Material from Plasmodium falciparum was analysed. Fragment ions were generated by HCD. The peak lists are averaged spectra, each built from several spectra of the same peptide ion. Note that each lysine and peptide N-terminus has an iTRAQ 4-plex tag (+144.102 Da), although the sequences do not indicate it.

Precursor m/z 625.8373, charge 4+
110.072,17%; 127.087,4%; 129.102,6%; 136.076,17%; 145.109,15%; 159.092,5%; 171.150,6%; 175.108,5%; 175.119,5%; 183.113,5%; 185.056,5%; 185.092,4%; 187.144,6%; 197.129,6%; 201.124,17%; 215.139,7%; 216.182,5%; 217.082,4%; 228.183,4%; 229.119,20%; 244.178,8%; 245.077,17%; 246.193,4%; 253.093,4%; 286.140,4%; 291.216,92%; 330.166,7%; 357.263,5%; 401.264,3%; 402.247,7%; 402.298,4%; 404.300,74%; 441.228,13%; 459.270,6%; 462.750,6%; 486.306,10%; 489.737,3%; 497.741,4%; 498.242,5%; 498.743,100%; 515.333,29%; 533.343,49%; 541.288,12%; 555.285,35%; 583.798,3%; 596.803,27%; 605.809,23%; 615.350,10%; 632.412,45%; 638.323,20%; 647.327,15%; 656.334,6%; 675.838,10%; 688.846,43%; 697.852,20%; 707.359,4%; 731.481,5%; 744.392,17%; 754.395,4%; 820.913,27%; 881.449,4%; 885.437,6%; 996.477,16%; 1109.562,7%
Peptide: VIEEEHDITTTLDEVVELK
Confidence: 0.99
Share of listed intensity explained: 79% | Bonds covered: 16 of 18 | Stretches of unproven order: T11-D13
Annotated peaks:
b7++ 498.743
y1+ 291.216
y2+ 404.300
y3+ 533.343
y4+ 632.412
b8++ 555.285
y3-H2O+ 515.333
b13++ 820.913
b9-H2O++ 596.803
b9++ 605.809
b11-H2O++ 697.852
internal DI 229.119
immonium H 110.072
internal DI-CO 201.124
b5+ 744.392
internal DE 245.077
b7+ 996.477
tag ion 145.109
b10-H2O++ 647.327
b6++ 441.228
b3+ 486.306
b4+ 615.350
b1+ 244.178
b8+ 1109.562
internal IT 215.139
internal DIT 330.166
internal IT-H2O 197.129
b14++ 885.437
b10++ 656.334
internal IT-CO 187.144
y5+ 731.481
a1+ 216.182
b2+ 357.263
internal HD 253.093
internal DE-CO 217.082
b12-H2O++ 754.395
b6+ 881.449
b7-H2O++ 489.737